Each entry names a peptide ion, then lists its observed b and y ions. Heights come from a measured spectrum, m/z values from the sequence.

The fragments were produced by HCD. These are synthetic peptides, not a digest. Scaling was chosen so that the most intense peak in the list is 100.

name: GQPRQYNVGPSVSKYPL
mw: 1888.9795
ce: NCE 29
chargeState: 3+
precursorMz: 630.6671
peak_list:
- [132.1019, 37, "y1"]
- [186.0873, 42, "b2"]
- [229.1547, 100, "y2"]
- [283.1401, 11, "b3"]
- [392.2180, 21, "y3"]
- [422.7067, 21, "b7^2+"]
- [445.7527, 58, "y8^2+"]
- [472.2408, 21, "b8^2+"]
- [474.2635, 21, "y9^2+"]
- [500.7516, 16, "b9^2+"]
- [567.2997, 5, "b5"]
- [607.3450, 32, "y5"]
- [662.3508, 42, "y12^2+"]
- [730.3631, 26, "b6"]
- [793.4454, 16, "y7"]
- [831.4233, 32, "b15^2+"]
- [844.4060, 53, "b7"]
- [852.9570, 26, "y15^2+"]
- [879.9497, 11, "b16^2+"]
- [890.4982, 26, "y8"]
- [943.4744, 47, "b8"]
- [947.5197, 26, "y9"]
- [1000.4959, 68, "b9"]

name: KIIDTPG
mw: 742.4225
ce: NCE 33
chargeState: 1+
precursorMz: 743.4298
peak_list:
- [173.0921, 91, "y2"]
- [242.1863, 19, "b2"]
- [274.1397, 28, "y3"]
- [355.2704, 62, "b3"]
- [470.2973, 57, "b4"]
- [502.2508, 4, "y5"]
- [571.3450, 100, "b5"]
- [668.3978, 3, "b6"]

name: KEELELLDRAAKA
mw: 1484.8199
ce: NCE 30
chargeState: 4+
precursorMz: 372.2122
peak_list:
- [218.1499, 17, "y2"]
- [258.1448, 6, "b2"]
- [258.6663, 12, "y5^2+"]
- [286.5116, 3, "y8^3+"]
- [289.1870, 3, "y3"]
- [315.1607, 2, "b5^2+"]
- [316.1797, 28, "y6^2+"]
- [360.2242, 2, "y4"]
- [372.7218, 100, "y7^2+"]
- [387.1874, 6, "b3"]
- [429.2638, 29, "y8^2+"]
- [453.2489, 5, "y12^3+"]
- [493.7851, 5, "y9^2+"]
- [500.2715, 6, "b4"]
- [516.3253, 8, "y5"]
- [629.3141, 17, "b5"]
- [631.3522, 28, "y6"]
- [742.3981, 3, "b6"]
- [744.4363, 20, "y7"]
- [857.5203, 5, "y8"]
- [986.5629, 2, "y9"]

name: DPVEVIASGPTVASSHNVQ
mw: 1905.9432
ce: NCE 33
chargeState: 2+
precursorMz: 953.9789
peak_list:
- [147.0764, 8, "y1"]
- [213.0870, 18, "b2"]
- [246.1448, 1, "y2"]
- [312.1554, 34, "b3"]
- [360.1878, 2, "y3"]
- [441.1980, 100, "b4"]
- [497.2467, 19, "y4"]
- [540.2664, 77, "b5"]
- [584.2787, 9, "y5"]
- [653.3505, 19, "b6"]
- [671.3107, 13, "y6"]
- [724.3876, 9, "b7"]
- [742.3478, 18, "y7"]
- [811.4196, 3, "b8"]
- [841.4163, 4, "y8"]
- [868.4411, 1, "b9"]
- [1039.5167, 10, "y10"]
- [1096.5382, 15, "y11"]
- [1183.5702, 15, "y12"]
- [1254.6073, 17, "y13"]
- [1367.6914, 8, "y14"]
- [1466.7598, 3, "y15"]

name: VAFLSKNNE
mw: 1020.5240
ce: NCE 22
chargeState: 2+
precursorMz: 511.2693
peak_list:
- [148.0604, 11, "y1"]
- [171.1128, 60, "b2"]
- [262.1034, 3, "y2"]
- [318.1812, 44, "b3"]
- [352.6823, 1, "y6^2+"]
- [376.1463, 3, "y3"]
- [426.2165, 62, "y7^2+"]
- [431.2653, 13, "b4"]
- [437.7427, 5, "b8^2+"]
- [461.7351, 5, "y8^2+"]
- [504.2412, 10, "y4"]
- [518.2973, 3, "b5"]
- [591.2733, 81, "y5"]
- [704.3574, 57, "y6"]
- [760.4352, 4, "b7"]
- [851.4258, 100, "y7"]
- [874.4781, 9, "b8"]
- [922.4629, 25, "y8"]

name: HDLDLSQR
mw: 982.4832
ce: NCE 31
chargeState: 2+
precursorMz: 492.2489
peak_list:
- [175.1190, 13, "y1"]
- [253.0931, 70, "b2"]
- [303.1775, 2, "y2"]
- [366.1772, 6, "b3"]
- [390.2096, 8, "y3"]
- [481.2041, 15, "b4"]
- [503.2936, 46, "y4"]
- [594.2882, 5, "b5"]
- [618.3206, 24, "y5"]
- [681.3203, 2, "b6"]
- [731.4046, 69, "y6"]
- [846.4316, 100, "y7"]

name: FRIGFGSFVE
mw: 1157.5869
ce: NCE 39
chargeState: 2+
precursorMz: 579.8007
peak_list:
- [148.0604, 92, "y1"]
- [247.1288, 32, "y2"]
- [304.1768, 16, "b2"]
- [474.2823, 8, "b4"]
- [621.3508, 7, "b5"]
- [678.3722, 20, "b6"]
- [765.4042, 96, "b7"]
- [912.4727, 100, "b8"]
- [1011.5411, 7, "b9"]

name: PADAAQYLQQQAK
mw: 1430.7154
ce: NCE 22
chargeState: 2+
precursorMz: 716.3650
peak_list:
- [147.1128, 18, "y1"]
- [169.0972, 28, "b2"]
- [218.1499, 24, "y2"]
- [284.1241, 56, "b3"]
- [346.2085, 22, "y3"]
- [355.1612, 57, "b4"]
- [426.1983, 69, "b5"]
- [474.2671, 35, "y4"]
- [539.2880, 3, "y9^2+"]
- [554.2569, 62, "b6"]
- [602.3256, 57, "y5"]
- [632.3200, 5, "y11^2+"]
- [667.8386, 7, "y12^2+"]
- [715.4097, 76, "y6"]
- [717.3203, 47, "b7"]
- [830.4043, 31, "b8"]
- [878.4730, 100, "y7"]
- [958.4629, 29, "b9"]
- [1006.5316, 85, "y8"]
- [1077.5687, 63, "y9"]
- [1086.5215, 14, "b10"]
- [1148.6058, 25, "y10"]
- [1214.5801, 15, "b11"]
- [1263.6328, 46, "y11"]
- [1285.6172, 20, "b12"]
- [1334.6699, 14, "y12"]

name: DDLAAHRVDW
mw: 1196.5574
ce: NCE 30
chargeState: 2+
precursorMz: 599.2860
peak_list:
- [205.0972, 13, "y1"]
- [231.0612, 32, "b2"]
- [320.1241, 14, "y2"]
- [344.1452, 69, "b3"]
- [356.6799, 9, "y5^2+"]
- [390.1934, 12, "b7^2+"]
- [392.1985, 21, "y6^2+"]
- [415.1823, 32, "b4"]
- [427.7170, 41, "y7^2+"]
- [439.7276, 8, "b8^2+"]
- [484.2591, 56, "y8^2+"]
- [486.2195, 7, "b5"]
- [497.2411, 69, "b9^2+"]
- [541.7725, 21, "y9^2+"]
- [575.2936, 31, "y4"]
- [623.2784, 8, "b6"]
- [712.3525, 74, "y5"]
- [779.3795, 6, "b7"]
- [783.3896, 100, "y6"]
- [854.4268, 84, "y7"]
- [878.4479, 7, "b8"]
- [967.5108, 8, "y8"]
- [993.4749, 7, "b9"]

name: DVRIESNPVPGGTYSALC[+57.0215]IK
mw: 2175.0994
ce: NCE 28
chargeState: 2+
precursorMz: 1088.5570
peak_list:
- [260.1969, 10, "y2"]
- [420.2275, 20, "y3"]
- [814.4053, 10, "b7"]
- [1010.5266, 100, "b9"]
- [1031.0435, 60, "y19^2+"]
- [1166.5874, 60, "y11"]

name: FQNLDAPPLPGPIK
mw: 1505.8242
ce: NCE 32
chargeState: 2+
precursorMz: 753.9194
peak_list:
- [147.1128, 3, "y1"]
- [276.1343, 51, "b2"]
- [357.2496, 7, "y3"]
- [390.1772, 26, "b3"]
- [409.7604, 3, "y8^2+"]
- [414.2711, 6, "y4"]
- [503.2613, 4, "b4"]
- [511.3239, 95, "y5"]
- [618.2882, 3, "b5"]
- [624.4079, 4, "y6"]
- [689.3253, 3, "b6"]
- [721.4607, 11, "y7"]
- [818.5134, 100, "y8"]
- [889.5505, 31, "y9"]
- [1004.5775, 30, "y10"]
- [1117.6616, 9, "y11"]
- [1231.7045, 22, "y12"]

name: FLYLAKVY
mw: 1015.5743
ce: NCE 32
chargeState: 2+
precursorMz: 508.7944
peak_list:
- [182.0812, 24, "y1"]
- [261.1598, 100, "b2"]
- [281.1496, 13, "y2"]
- [378.7182, 5, "y6^2+"]
- [409.2445, 49, "y3"]
- [424.2231, 20, "b3"]
- [480.2816, 64, "y4"]
- [537.3071, 3, "b4"]
- [593.3657, 41, "y5"]
- [608.3442, 5, "b5"]
- [756.4291, 77, "y6"]
- [835.5076, 7, "b7"]
- [869.5131, 8, "y7"]